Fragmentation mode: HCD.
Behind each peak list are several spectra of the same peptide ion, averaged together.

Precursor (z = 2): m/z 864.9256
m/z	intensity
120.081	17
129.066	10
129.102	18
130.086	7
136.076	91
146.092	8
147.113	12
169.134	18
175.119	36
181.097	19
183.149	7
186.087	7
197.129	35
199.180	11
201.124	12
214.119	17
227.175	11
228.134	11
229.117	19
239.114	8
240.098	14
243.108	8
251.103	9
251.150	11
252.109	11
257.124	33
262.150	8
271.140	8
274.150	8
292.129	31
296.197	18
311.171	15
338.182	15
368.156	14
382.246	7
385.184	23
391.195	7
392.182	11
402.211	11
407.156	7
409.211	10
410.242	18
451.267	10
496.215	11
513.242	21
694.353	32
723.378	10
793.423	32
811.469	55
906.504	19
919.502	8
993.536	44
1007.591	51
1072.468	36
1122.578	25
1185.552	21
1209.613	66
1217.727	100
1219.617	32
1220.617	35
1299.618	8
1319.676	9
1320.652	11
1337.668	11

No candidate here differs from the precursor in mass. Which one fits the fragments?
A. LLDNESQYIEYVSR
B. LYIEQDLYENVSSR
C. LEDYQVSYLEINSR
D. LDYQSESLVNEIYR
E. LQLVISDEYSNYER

Candidate D. Matched b and y ions by option: 4 for A, 2 for B, 2 for C, 12 for D and 1 for E.

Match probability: 0.99
What each peak is:
y1	175.119
y2	338.182
y3	451.267
y5	694.353
y6	793.423
y7	906.504
y8	993.536
y9	1122.578
y10	1209.613
y11	1337.668
b2	229.117
b3	392.182
y11-NH3	1320.652
a2	201.124
int. DYQ	407.156
Y immonium	136.076